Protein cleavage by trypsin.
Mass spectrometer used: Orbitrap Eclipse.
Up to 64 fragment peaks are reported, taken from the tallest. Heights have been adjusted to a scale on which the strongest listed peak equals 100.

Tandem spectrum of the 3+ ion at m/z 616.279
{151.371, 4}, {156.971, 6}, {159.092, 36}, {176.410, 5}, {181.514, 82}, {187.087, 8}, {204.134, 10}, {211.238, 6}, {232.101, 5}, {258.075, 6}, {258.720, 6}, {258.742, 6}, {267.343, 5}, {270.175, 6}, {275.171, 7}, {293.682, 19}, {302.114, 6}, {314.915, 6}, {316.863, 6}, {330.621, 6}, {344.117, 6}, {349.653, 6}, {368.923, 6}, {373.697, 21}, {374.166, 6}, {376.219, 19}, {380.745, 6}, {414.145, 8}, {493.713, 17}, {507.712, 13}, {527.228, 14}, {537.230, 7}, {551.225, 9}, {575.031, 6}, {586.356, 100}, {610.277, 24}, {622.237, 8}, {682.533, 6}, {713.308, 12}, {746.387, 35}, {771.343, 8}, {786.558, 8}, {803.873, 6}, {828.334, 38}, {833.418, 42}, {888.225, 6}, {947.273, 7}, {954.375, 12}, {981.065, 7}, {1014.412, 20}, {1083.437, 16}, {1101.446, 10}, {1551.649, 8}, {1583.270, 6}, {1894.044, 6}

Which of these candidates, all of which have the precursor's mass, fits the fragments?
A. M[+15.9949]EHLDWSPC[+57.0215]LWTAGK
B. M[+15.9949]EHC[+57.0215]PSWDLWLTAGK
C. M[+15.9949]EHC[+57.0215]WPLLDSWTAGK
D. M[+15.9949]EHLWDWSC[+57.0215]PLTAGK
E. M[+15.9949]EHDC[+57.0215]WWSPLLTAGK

The answer is D.

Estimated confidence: very strong
Annotated peaks: 204.134 y2 | 275.171 y3 | 376.219 y4 | 586.356 y6 | 293.682 y6^2 | 746.387 y7 | 373.697 y7^2 | 833.418 y8 | 414.145 b3 | 527.228 b4 | 713.308 b5 | 828.334 b6 | 1014.412 b7 | 507.712 b7^2 | 1101.446 b8 | 551.225 b8^2 | 1083.437 b8-18 | 622.237 b9-18^2 | 610.277 prec-18^3 | 302.114 internal WD | 159.092 imm W